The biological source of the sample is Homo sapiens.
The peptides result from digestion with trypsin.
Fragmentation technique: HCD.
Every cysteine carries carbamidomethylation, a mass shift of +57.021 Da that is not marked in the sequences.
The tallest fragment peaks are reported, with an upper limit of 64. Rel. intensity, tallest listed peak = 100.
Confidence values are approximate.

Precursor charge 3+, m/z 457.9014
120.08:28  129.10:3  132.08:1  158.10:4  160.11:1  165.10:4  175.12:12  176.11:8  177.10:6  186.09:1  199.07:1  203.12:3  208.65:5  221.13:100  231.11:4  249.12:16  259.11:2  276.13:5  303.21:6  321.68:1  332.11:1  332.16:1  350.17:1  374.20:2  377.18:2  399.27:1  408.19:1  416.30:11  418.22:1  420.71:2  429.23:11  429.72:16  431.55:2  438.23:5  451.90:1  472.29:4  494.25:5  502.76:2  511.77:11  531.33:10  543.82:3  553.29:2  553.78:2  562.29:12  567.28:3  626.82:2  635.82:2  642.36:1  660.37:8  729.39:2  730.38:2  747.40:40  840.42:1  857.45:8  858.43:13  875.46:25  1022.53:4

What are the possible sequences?
TFTFQSEDLKR (0.99)

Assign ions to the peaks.
m/z 221.13: a2
m/z 747.40: y6
m/z 120.08: immonium F
m/z 875.46: y7
m/z 429.72: y7-NH3++
m/z 249.12: b2
m/z 858.43: y7-NH3
m/z 562.29: y9++
m/z 175.12: y1
m/z 429.23: y7-H2O++
m/z 416.30: y3
m/z 511.77: y8++
m/z 531.33: y4
m/z 660.37: y5
m/z 857.45: y7-H2O
m/z 303.21: y2
m/z 208.65: y3++
m/z 438.23: y7++
m/z 276.13: int(FQ)
m/z 231.11: b2-H2O
m/z 1022.53: y8
m/z 374.20: y6++
m/z 626.82: y10-H2O++
m/z 553.29: y9-H2O++
m/z 377.18: int(TFQ)
m/z 729.39: y6-H2O
m/z 502.76: y8-H2O++
m/z 553.78: y9-NH3++
m/z 635.82: y10++
m/z 350.17: b3
m/z 642.36: y5-H2O
m/z 451.90: precursor-H2O+++
m/z 332.11: int(SED)
m/z 399.27: y3-NH3
m/z 321.68: y5-H2O++
m/z 332.16: b3-H2O

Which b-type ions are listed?
b2 and b3.